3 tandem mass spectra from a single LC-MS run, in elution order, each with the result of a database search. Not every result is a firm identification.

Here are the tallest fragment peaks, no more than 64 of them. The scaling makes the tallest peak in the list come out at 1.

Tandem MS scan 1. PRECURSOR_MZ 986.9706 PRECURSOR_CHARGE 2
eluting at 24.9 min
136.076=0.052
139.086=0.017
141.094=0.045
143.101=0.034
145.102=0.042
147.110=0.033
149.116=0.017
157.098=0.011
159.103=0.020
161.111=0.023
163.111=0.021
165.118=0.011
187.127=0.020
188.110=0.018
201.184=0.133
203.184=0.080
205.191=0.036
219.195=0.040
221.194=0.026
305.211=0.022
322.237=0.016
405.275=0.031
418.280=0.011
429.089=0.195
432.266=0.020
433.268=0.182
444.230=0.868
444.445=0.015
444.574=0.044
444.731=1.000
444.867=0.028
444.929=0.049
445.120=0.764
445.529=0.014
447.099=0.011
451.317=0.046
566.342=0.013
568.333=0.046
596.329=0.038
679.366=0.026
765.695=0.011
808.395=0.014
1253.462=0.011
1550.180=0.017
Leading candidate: none found

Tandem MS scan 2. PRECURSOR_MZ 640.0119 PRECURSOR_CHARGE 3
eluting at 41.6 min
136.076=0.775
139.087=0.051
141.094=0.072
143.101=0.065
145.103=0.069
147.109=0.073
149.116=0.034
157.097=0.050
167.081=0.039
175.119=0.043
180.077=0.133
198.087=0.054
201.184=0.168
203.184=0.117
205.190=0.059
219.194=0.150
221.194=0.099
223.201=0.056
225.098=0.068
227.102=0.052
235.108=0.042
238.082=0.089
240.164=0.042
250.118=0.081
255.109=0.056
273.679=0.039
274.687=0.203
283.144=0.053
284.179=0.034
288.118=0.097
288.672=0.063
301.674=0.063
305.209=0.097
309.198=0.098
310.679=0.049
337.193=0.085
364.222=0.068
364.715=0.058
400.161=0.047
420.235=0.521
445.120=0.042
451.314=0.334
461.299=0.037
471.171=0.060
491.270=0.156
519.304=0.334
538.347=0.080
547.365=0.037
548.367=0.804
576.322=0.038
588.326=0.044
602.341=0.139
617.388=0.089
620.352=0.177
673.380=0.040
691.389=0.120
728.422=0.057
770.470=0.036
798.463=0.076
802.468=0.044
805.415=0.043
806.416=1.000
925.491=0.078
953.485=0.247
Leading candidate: unassigned

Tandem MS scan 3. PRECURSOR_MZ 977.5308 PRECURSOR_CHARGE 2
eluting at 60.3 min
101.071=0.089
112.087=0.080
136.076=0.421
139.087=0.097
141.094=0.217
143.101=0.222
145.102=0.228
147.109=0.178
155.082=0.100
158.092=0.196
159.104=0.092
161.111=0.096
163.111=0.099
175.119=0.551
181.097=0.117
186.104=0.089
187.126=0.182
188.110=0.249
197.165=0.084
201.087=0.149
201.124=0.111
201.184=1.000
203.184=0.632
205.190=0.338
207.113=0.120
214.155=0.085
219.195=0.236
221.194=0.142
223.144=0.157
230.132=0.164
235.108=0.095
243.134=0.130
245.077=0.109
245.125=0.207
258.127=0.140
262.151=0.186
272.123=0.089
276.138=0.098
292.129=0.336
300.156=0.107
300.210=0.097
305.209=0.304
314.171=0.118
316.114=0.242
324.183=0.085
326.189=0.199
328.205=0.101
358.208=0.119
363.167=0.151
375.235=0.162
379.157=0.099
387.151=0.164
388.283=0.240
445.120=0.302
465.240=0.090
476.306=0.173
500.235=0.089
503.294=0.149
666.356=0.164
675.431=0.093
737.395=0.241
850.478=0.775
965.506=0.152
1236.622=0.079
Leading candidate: [iTRAQ8plex]-LGSLSARSDSEATISR
Probability correct: 90%
Intensity explained: 15%
Bonds covered: 4 of 15
Protein: Centrosomal protein 170 (Cep170, A0A0G2K315)
Peak assignments:
  175.119 y1
  305.209 tag ion
  245.125 y2-NH3
  158.092 y1-NH3
  262.151 y2
  375.235 y3
  358.208 y3-NH3
  675.431 b4
  112.087 imm. R-NH3

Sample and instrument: Biological source: Rattus rattus. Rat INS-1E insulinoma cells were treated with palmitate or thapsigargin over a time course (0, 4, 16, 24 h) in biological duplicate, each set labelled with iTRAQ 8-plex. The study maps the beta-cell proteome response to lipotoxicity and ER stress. Proteolytic enzyme: trypsin. Fragment spectra were generated by HCD and measured on LTQ Orbitrap Velos.